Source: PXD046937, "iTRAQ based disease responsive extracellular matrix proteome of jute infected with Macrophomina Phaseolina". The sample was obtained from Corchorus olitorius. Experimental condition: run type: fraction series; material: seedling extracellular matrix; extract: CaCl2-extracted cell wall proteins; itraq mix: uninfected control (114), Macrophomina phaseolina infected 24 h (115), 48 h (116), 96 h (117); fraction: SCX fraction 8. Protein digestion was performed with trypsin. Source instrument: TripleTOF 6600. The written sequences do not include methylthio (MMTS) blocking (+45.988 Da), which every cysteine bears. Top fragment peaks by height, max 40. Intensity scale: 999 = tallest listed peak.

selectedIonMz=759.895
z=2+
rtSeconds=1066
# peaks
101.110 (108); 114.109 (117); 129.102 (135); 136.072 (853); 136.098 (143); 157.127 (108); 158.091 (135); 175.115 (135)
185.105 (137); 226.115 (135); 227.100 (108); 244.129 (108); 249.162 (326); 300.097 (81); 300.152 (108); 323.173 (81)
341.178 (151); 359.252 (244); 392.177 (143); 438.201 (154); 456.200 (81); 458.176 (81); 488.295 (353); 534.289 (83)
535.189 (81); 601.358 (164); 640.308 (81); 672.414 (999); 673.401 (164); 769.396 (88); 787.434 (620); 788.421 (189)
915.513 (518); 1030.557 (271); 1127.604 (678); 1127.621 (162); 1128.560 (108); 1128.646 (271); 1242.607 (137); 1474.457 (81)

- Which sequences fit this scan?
  LYDPDKDALEALR
Chance of being right: 0.99

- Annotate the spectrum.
  101.110 immonium K; 158.091 y(1)-NH3+; 175.115 y(1)+; 244.129 internal DK; 249.162 a(2)+; 300.152 internal DAL; 341.178 internal PDK; 359.252 y(3)+; 392.177 b(3)+; 488.295 y(4)+; 601.358 y(5)+; 672.414 y(6)+; 769.396 y(7)-H2O+; 787.434 y(7)+; 915.513 y(8)+; 1030.557 y(9)+; 1127.604 y(10)+; 1242.607 y(11)+

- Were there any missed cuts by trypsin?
  Total missed: 1 (after K6).

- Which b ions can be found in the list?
  b3.